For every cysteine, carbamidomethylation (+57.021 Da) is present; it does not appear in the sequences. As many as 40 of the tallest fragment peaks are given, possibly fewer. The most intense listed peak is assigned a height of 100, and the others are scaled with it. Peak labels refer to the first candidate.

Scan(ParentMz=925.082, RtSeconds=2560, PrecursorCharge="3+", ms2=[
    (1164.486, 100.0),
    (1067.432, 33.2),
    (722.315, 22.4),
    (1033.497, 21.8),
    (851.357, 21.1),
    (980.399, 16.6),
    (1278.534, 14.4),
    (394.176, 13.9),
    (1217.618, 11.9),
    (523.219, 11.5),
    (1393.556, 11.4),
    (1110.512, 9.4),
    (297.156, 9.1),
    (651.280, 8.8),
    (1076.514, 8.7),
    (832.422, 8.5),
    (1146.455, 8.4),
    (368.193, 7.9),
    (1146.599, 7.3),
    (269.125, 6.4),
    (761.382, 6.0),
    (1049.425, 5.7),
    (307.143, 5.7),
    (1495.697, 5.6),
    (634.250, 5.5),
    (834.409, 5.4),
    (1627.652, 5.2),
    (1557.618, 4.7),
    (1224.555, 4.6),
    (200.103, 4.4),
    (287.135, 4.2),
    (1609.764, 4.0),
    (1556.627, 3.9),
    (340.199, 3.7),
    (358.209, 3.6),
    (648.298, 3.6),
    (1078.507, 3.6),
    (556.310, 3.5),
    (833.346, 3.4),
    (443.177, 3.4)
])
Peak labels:
307.143 → y2
394.176 → y3
523.219 → y4
651.280 → y5
722.315 → y6
851.357 → y7
980.399 → y8
1067.432 → y9
1164.486 → y10
1278.534 → y11
1393.556 → y12
1556.627 → y13
1627.652 → y14
200.103 → b3
287.135 → b4
1033.497 → b11
1217.618 → b13
1495.697 → b15
1609.764 → b16
634.250 → y5-NH3
833.346 → y7-H2O
1049.425 → y9-H2O
269.125 → b4-H2O
368.193 → b5-H2O
443.177 → int. PSEE
1557.618 → y13 isotope
Top candidate: AGASVFEGKGEIAYDNPSEEAQESCK 0.99
Monoisotopic mass: 2772.2185 Da; Share of listed intensity explained: 81%; Bonds covered: 16 of 25; Residues the ladder does not order: A1-A3, V5-E11, C25-K26

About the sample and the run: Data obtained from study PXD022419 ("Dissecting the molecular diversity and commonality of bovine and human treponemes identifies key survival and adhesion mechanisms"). Experimental condition: organism: Treponema phagedenis; material: cell pellet. Protease used: trypsin. Acquired on Q Exactive.